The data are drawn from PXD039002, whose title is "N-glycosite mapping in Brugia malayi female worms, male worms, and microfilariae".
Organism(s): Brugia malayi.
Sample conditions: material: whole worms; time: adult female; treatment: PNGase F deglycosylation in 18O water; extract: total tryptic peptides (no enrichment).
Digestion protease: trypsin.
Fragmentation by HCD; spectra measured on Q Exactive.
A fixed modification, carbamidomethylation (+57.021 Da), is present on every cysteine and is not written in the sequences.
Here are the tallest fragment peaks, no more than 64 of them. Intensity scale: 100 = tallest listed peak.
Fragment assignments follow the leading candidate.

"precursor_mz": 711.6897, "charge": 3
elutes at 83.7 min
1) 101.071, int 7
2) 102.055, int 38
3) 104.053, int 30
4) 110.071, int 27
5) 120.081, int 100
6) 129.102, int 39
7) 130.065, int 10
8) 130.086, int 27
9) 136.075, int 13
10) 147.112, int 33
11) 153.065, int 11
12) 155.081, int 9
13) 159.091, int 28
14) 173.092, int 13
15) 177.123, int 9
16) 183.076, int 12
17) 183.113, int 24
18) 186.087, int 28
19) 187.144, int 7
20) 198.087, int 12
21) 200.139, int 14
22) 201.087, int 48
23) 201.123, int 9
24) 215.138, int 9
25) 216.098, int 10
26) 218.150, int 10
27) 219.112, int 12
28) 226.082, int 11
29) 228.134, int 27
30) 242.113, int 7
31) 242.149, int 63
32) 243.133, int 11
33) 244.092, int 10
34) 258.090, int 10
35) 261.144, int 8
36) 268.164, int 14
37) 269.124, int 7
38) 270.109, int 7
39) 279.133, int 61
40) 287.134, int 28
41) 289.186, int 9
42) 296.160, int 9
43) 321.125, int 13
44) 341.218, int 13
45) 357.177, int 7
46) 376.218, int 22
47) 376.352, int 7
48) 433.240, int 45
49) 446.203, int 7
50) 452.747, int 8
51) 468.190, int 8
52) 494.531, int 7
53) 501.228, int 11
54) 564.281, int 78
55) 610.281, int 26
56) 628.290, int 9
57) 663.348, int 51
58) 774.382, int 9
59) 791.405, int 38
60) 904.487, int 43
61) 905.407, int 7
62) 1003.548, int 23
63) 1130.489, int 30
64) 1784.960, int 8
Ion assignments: 564.281 y6, 242.149 internal LQ, 663.348 y7, 201.087 b2, 433.240 y5, 904.487 y9, 129.102 y1-H2O, 791.405 y8, 102.055 a1, 147.112 y1, 1130.489 b11, 104.053 immonium M, 287.134 internal TNA, 186.087 internal NA, 228.134 internal QV, 130.086 y1-NH3, 610.281 b6-H2O, 1003.548 y10, 376.218 y4, 200.139 y2-H2O, 341.218 internal VLQ, 173.092 a2, 198.087 internal TN-H2O, 183.076 b2-H2O, 243.133 internal LE, 226.082 internal EN-H2O, 218.150 y2, 244.092 internal EN, 216.098 internal TN, 289.186 y3, 774.382 y8-NH3, 296.160 b3-H2O, 628.290 b6, 201.123 y2-NH3, 215.138 internal LE-CO, 452.747 y9(2+), 269.124 internal TNA-H2O, 357.177 internal LEN, 101.071 immonium Q
Assignment: EALENASTNAEVLQVMGSAAK
Certainty: very strong, 99%
Theoretical neutral mass: 2132.0419 Da | Precursor error: +2.5 ppm | Cleavages seen: 12 of 20 | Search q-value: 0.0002 | Protein: Bm2970 (bma-vps-32.1, A0A0K0J890) | Species: Brugia malayi | Measured neutral mass: 2132.047 Da